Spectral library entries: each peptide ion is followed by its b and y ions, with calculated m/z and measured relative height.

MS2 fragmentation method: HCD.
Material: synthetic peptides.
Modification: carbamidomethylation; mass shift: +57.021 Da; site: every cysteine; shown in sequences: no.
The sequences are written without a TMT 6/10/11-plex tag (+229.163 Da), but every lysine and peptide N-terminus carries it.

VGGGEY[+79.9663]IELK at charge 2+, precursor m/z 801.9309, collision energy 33
329.239 (rel. 940) b1,
376.276 (rel. 1000) y1,
386.260 (rel. 430) b2,
443.282 (rel. 290) b3,
489.360 (rel. 510) y2,
500.303 (rel. 150) b4,
618.402 (rel. 240) y3,
629.346 (rel. 250) b5,
731.486 (rel. 130) y4,
872.375 (rel. 150) b6,
974.516 (rel. 120) y5,
985.459 (rel. 140) b7,
1103.559 (rel. 40) y6,
1114.502 (rel. 350) b8,
1160.580 (rel. 150) y7,
1217.602 (rel. 190) y8,
1227.586 (rel. 250) b9,
1274.623 (rel. 560) y9

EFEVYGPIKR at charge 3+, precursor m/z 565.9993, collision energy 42
175.119 (rel. 620) y1,
266.692 (rel. 30) y2++,
359.213 (rel. 480) b1,
371.760 (rel. 110) y4++,
400.271 (rel. 130) y5++,
481.803 (rel. 110) y6++,
506.281 (rel. 340) b2,
531.337 (rel. 220) y7++,
532.377 (rel. 30) y2,
595.858 (rel. 60) y8++,
635.324 (rel. 1000) b3,
669.393 (rel. 190) y9++,
734.392 (rel. 470) b4,
742.514 (rel. 60) y4,
761.440 (rel. 100) b9++,
799.535 (rel. 150) y5,
897.456 (rel. 90) b5,
954.477 (rel. 140) b6,
962.598 (rel. 160) y6,
1061.667 (rel. 60) y7,
1164.614 (rel. 30) b8,
1190.709 (rel. 40) y8,
1337.778 (rel. 30) y9

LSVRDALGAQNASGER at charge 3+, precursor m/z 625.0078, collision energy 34
175.119 (rel. 1000) y1,
343.254 (rel. 115) b1,
361.183 (rel. 115) y3,
400.745 (rel. 423) b5++,
430.286 (rel. 231) b2,
436.264 (rel. 77) b6++,
448.215 (rel. 192) y4,
492.806 (rel. 115) b7++,
519.252 (rel. 231) y5,
521.316 (rel. 231) b8++,
529.355 (rel. 192) b3,
556.835 (rel. 308) b9++,
620.864 (rel. 423) b10++,
633.295 (rel. 308) y6,
677.886 (rel. 539) b11++,
713.404 (rel. 269) b12++,
756.920 (rel. 154) b13++,
761.354 (rel. 192) y7,
765.885 (rel. 192) y15++,
785.431 (rel. 154) b14++,
800.483 (rel. 77) b5,
832.391 (rel. 192) y8,
849.952 (rel. 346) b15++,
889.412 (rel. 654) y9,
1002.496 (rel. 231) y10,
1073.533 (rel. 346) y11,
1112.662 (rel. 38) b9,
1188.560 (rel. 192) y12,
1240.721 (rel. 38) b10

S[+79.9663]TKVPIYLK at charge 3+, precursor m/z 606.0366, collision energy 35
376.276 (rel. 280) y1,
397.169 (rel. 100) b1,
428.241 (rel. 250) b3++,
431.784 (rel. 60) y5++,
477.775 (rel. 1000) b4++,
489.360 (rel. 250) y2,
526.301 (rel. 10) b5++,
582.843 (rel. 230) b6++,
652.423 (rel. 470) y3,
659.947 (rel. 80) y7++,
664.375 (rel. 80) b7++,
710.471 (rel. 190) y8++,
720.917 (rel. 40) b8++,
765.507 (rel. 80) y4,
862.560 (rel. 760) y5,
961.628 (rel. 80) y6

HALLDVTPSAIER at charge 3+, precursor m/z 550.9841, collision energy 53
175.119 (rel. 380) y1,
184.118 (rel. 110) b1++,
219.637 (rel. 80) b2++,
276.179 (rel. 40) b3++,
304.162 (rel. 50) y2,
367.229 (rel. 1000) b1,
390.234 (rel. 20) b5++,
417.246 (rel. 30) y3,
438.266 (rel. 960) b2,
488.283 (rel. 50) y4,
551.350 (rel. 290) b3,
575.315 (rel. 140) y5,
664.434 (rel. 30) b4,
672.367 (rel. 100) y6,
779.461 (rel. 80) b5

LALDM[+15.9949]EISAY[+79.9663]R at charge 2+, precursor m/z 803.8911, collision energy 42
175.119 (rel. 640) y1,
343.254 (rel. 1000) b1,
414.291 (rel. 690) b2,
418.149 (rel. 90) y2,
489.186 (rel. 140) y3,
527.375 (rel. 250) b3,
576.218 (rel. 200) y4,
642.402 (rel. 680) b4,
689.302 (rel. 260) y5,
818.344 (rel. 70) y6,
918.480 (rel. 70) b6

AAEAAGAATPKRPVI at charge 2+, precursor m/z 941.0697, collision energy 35
301.207 (rel. 870) b1,
372.244 (rel. 930) b2,
501.287 (rel. 820) b3,
572.324 (rel. 620) b4,
643.361 (rel. 510) b5,
690.930 (rel. 210) y12++,
700.383 (rel. 320) b6,
771.420 (rel. 350) b7,
777.462 (rel. 1000) b12++,
790.970 (rel. 190) y14++,
842.457 (rel. 260) b8,
875.522 (rel. 220) b14++,
938.635 (rel. 500) y6,
943.505 (rel. 330) b9,
1039.682 (rel. 220) y7,
1110.720 (rel. 230) y8,
1238.778 (rel. 330) y10,
1309.815 (rel. 300) y11,
1380.852 (rel. 220) y12

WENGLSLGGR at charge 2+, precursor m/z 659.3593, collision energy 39
175.119 (rel. 1000) y1,
232.140 (rel. 147) y2,
289.162 (rel. 294) y3,
402.246 (rel. 235) y4,
416.250 (rel. 647) b1,
489.278 (rel. 235) y5,
545.292 (rel. 529) b2,
602.362 (rel. 88) y6,
716.357 (rel. 706) b4,
773.426 (rel. 529) y8,
829.441 (rel. 382) b5,
902.469 (rel. 412) y9,
916.473 (rel. 441) b6,
1029.557 (rel. 59) b7,
1086.578 (rel. 59) b8

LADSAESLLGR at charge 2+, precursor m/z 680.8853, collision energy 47
175.119 (rel. 1000) y1,
232.140 (rel. 320) y2,
343.254 (rel. 620) b1,
345.224 (rel. 220) y3,
414.291 (rel. 290) b2,
458.309 (rel. 120) y4,
529.318 (rel. 770) b3,
545.341 (rel. 430) y5,
616.350 (rel. 480) b4,
674.383 (rel. 30) y6,
687.387 (rel. 380) b5,
745.420 (rel. 50) y7,
816.430 (rel. 420) b6,
832.452 (rel. 440) y8,
903.462 (rel. 220) b7,
947.479 (rel. 40) y9,
1016.546 (rel. 20) b8,
1018.516 (rel. 70) y10

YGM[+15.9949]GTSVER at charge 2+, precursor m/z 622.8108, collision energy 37
175.119 (rel. 190) y1,
304.162 (rel. 10) y2,
393.234 (rel. 50) b1,
403.230 (rel. 10) y3,
450.255 (rel. 20) b2,
490.262 (rel. 40) y4,
591.310 (rel. 1000) y5,
648.331 (rel. 60) y6,
755.360 (rel. 10) b5,
842.392 (rel. 30) b6,
852.388 (rel. 10) y8,
941.460 (rel. 10) b7,
1070.503 (rel. 20) b8